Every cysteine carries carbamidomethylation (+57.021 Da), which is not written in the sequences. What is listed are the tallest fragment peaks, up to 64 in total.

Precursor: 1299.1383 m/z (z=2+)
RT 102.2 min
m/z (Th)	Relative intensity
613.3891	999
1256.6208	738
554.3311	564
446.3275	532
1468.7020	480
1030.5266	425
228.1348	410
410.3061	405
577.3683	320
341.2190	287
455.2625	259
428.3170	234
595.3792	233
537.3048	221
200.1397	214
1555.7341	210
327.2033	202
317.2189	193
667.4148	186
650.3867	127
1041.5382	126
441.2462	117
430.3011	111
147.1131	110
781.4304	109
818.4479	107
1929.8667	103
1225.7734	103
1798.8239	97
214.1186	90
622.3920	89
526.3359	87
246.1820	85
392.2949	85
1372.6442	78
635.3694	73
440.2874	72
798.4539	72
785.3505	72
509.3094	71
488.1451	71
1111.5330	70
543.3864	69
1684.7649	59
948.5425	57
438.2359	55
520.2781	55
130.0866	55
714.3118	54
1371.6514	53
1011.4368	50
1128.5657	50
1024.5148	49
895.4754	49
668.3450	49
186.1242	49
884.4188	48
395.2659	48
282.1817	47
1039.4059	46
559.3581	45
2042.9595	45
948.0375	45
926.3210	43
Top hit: NLINVLMNESPDPEPDCDILAVK via the M+1 peak (90%)
PTMs: only the fixed ones | Explained intensity: 62% | Bond coverage: 18 of 22 | Protein: Trafficking protein particle complex subunit 11 (TRAPPC11, Q7Z392) | Protein positions: 537-559 | Organism: Homo sapiens | Observed mass: 2596.262 Da (M+1 peak) | Order not fixed by the main ion series: N1-L2, P13-E14, P15-D16, C17-D18
Annotation:
147.11 y1
246.18 y2
317.22 y3
430.30 y4
543.39 y5
818.45 y7
1030.53 y9
1256.62 y11
1371.65 y12
1468.70 y13
1555.73 y14
1684.76 y15
1798.82 y16
1929.87 y17
2042.96 y18
228.13 b2
341.22 b3
455.26 b4
554.33 b5
667.41 b6
798.45 b7
1041.54 b9
1128.57 b10
130.09 y1-NH3
438.24 b4-NH3
537.30 b5-NH3
650.39 b6-NH3
781.43 b7-NH3
895.48 b8-NH3
1024.51 b9-NH3
200.14 a2
526.34 a5
186.12 int(NV-CO)
214.12 int(NV)
327.20 int(INV)
440.29 int(LINV)
488.15 int(PDCD)
714.31 int(PDCDIL)
1372.64 y12 13C

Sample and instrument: Derived from Homo sapiens. Proteolytic enzyme: trypsin. The data were collected using HCD fragmentation.